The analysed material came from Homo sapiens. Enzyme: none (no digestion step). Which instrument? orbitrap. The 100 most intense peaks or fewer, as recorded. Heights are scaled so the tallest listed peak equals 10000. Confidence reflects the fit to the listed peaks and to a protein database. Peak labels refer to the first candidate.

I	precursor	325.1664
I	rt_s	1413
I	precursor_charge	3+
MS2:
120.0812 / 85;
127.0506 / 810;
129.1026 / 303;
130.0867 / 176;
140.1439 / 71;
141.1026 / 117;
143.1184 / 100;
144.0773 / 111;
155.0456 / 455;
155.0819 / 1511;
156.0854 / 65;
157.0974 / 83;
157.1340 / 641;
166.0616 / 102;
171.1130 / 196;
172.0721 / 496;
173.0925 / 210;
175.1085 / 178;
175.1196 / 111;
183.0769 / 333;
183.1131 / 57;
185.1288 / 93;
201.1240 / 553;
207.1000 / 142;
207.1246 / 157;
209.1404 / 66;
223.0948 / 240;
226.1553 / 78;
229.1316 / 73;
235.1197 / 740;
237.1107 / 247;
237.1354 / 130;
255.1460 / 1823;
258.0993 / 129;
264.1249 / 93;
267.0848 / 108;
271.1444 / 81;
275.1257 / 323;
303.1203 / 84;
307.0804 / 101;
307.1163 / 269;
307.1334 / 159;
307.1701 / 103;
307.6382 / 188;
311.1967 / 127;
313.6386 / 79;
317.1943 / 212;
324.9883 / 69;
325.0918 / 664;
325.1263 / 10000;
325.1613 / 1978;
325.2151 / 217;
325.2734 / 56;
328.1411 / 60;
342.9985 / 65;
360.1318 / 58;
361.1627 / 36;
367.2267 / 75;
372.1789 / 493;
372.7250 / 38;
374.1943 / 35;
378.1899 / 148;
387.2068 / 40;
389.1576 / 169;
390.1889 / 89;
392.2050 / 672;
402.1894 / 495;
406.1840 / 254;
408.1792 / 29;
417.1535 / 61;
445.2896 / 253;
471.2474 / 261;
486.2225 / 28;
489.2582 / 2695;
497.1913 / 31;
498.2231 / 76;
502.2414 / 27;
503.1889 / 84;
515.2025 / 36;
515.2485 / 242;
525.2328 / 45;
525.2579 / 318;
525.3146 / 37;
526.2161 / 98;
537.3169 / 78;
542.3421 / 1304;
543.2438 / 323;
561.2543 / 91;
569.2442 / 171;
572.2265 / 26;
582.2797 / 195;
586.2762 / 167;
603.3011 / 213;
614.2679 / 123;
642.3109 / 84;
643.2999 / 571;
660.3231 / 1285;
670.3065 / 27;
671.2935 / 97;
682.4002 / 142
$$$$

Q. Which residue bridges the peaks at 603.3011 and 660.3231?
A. Here the gap is 57.0220, a match for glycine (G) with its residue mass of 57.0215.

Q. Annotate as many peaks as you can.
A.
a2	173.0925
b2-H2O	183.0769
y2-H2O	237.1354
y2	255.1460
internal PHH	372.1789
y3-H2O	374.1943
y7++	387.2068
y3	392.2050
internal GNPH	406.1840
y4-H2O	471.2474
internal NPHH	486.2225
y4	489.2582
y5-NH3	586.2762
y5	603.3011
y6-NH3	643.2999
y6	660.3231

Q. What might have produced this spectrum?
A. EAIGNPHHV - firm, 99%

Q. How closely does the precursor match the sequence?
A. From the calculated m/z, 325.1665, an error of -0.4 ppm follows.

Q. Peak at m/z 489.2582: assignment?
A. The peak at m/z 489.2582 is assigned to y4, which represents the last 4 residues (PHHV), charge 1+.

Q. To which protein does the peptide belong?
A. Unhealthy ribosome biogenesis protein 2 homolog (URB2, Q14146), residues 1335 to 1343.

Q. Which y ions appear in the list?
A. y2, y3, y4, y5, y6 and y7.